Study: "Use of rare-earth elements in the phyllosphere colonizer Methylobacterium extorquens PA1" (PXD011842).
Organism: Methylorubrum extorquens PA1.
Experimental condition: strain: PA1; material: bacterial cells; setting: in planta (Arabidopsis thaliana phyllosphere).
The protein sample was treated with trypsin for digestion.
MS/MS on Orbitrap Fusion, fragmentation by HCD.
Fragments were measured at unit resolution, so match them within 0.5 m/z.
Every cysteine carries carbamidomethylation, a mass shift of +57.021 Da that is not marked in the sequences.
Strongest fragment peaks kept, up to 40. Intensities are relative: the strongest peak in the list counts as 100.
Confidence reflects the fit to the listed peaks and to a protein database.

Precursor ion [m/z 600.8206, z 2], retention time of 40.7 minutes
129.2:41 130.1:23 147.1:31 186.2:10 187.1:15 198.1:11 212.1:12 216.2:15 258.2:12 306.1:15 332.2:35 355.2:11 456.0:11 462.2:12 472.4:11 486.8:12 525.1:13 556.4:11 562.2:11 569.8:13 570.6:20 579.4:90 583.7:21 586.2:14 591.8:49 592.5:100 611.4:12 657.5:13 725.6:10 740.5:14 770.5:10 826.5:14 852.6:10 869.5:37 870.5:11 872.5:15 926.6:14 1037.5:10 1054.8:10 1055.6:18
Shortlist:
* [Carbamyl]-AGLRDLAEGQK, probability 60%
Interpreted peaks:
129.2 41 y1-18
130.1 23 unassigned
147.1 31 y1
186.2 10 unassigned
187.1 15 unassigned
198.1 11 unassigned
212.1 12 unassigned
216.2 15 unassigned
258.2 12 unassigned
306.1 15 unassigned
332.2 35 y3
355.2 11 unassigned
456.0 11 unassigned
462.2 12 unassigned
472.4 11 unassigned
486.8 12 unassigned
525.1 13 unassigned
556.4 11 b5
562.2 11 unassigned
569.8 13 unassigned
570.6 20 unassigned
579.4 90 unassigned
583.7 21 unassigned
586.2 14 unassigned
591.8 49 precursor-18^2+
592.5 100 unassigned
611.4 12 unassigned
657.5 13 unassigned
725.6 10 unassigned
740.5 14 b7
770.5 10 unassigned
826.5 14 unassigned
852.6 10 b8-17
869.5 37 b8
870.5 11 b8 isotope
872.5 15 unassigned
926.6 14 b9
1037.5 10 b10-17
1054.8 10 b10
1055.6 18 unassigned